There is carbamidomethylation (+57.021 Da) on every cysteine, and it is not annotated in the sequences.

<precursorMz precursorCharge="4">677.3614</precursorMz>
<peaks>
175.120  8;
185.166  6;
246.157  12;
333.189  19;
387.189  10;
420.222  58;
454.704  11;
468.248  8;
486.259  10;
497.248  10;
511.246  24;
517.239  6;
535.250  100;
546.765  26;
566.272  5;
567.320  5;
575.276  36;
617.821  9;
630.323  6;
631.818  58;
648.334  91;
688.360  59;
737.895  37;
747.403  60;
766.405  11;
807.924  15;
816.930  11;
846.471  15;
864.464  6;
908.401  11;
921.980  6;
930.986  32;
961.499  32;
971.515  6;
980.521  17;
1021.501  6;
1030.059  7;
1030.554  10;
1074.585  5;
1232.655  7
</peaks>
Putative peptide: KGHAGDGGGGGGLAGLLVGTLDVVLDSSAR
Reliability: 0.99
Mods: none | Molecular formula: C114H192N36O40 | Precursor mass error: +2.5 ppm | Cleavages seen: 19 of 29 | From protein: TBC1 domain family member 9 (TBC1D9, Q6ZT07) | Protein positions: 30-59 | Taxon: Homo sapiens
Marked peaks: 175.120 y1, 246.157 y2, 333.189 y3, 420.222 y4, 535.250 y5, 648.334 y6, 747.403 y7, 846.471 y8, 961.499 y9, 1074.585 y10, 1232.655 y12, 566.272 b6, 908.401 b12, 454.704 b12^2+, 511.246 b13^2+, 546.765 b14^2+, 575.276 b15^2+, 631.818 b16^2+, 688.360 b17^2+, 737.895 b18^2+, 766.405 b19^2+, 816.930 b20^2+, 930.986 b22^2+, 980.521 b23^2+, 1030.059 b24^2+, 517.239 y5-18, 630.323 y6-18, 807.924 b20-18^2+, 864.464 b21-18^2+, 921.980 b22-18^2+, 971.515 b23-18^2+, 387.189 internal GTLD, 1030.554 b24^2+ iso1

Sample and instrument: The biological source of the sample is Homo sapiens. Peptides were generated by digestion with trypsin. The experiment used HCD for fragmentation.